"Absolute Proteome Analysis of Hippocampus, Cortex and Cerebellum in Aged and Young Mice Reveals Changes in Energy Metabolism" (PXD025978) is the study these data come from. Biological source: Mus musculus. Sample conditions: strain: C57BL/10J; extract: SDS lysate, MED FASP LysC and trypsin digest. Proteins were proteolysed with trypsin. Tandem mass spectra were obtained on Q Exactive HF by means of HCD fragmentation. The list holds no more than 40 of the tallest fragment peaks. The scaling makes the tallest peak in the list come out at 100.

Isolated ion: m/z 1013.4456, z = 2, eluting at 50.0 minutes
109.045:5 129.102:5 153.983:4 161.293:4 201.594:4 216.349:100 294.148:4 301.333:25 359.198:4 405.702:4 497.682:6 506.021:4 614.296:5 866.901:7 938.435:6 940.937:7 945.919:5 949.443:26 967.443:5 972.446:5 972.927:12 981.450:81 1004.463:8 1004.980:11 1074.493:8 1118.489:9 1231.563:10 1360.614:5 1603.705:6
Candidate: NRDVEM[Oxidation]GNSVIEENEM[Oxidation]K
Probability: 0.90
Molecular formula: C79H132N24O34S2; Cleavages seen: 6 of 16; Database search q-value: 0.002; Source protein: Excitatory amino acid transporter 1 (Slc1a3, P56564); Location: 504-520; Measured neutral mass: 2024.877 Da
Explained peaks: 129.102 (y1-H2O); 294.148 (y2); 614.296 (b5); 981.450 (p-CH4SO++); 1118.489 (b10); 1231.563 (b11); 1360.614 (b12); 1603.705 (b14)